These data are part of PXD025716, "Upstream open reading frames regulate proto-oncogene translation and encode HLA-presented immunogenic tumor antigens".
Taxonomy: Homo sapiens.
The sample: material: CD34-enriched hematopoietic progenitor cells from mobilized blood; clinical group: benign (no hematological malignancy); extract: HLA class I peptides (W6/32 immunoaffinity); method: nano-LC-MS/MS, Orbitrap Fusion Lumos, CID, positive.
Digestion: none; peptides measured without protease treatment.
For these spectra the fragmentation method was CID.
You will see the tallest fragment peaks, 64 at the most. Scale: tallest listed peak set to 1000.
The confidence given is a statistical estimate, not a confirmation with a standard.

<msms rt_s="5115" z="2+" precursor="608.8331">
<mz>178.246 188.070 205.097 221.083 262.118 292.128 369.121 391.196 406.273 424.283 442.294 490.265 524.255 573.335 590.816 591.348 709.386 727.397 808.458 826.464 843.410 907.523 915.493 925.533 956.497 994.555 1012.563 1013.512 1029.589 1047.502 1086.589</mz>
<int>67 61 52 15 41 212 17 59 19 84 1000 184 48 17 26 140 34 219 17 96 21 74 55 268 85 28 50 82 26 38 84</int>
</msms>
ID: TTVPNTIVVSW
Certainty: 99%
Other contenders: none in contention
Theoretical neutral mass: 1215.6499 Da
Matched intensity: 42%
Backbone bonds with an ion: 5 of 10
Protein's organism: Homo sapiens
Precursor neutral mass: 1215.652 Da
Peak assignments: 205.097 [y_1+] | 292.128 [y_2+] | 391.196 [y_3+] | 490.265 [y_4+] | 709.386 [b_7-H2O+] | 727.397 [b_7+] | 808.458 [b_8-H2O+] | 826.464 [b_8+] | 907.523 [b_9-H2O+] | 915.493 [y_8+] | 925.533 [b_9+] | 994.555 [b_10-H2O+] | 1012.563 [b_10+]
Likely co-fragmented peptide: AVFGHPFSLGW (2+), giving 262.118 [y_2+] | 843.410 [b_8+] | 956.497 [b_9+] | 1013.512 [b_10+] | 1047.502 [y_9+]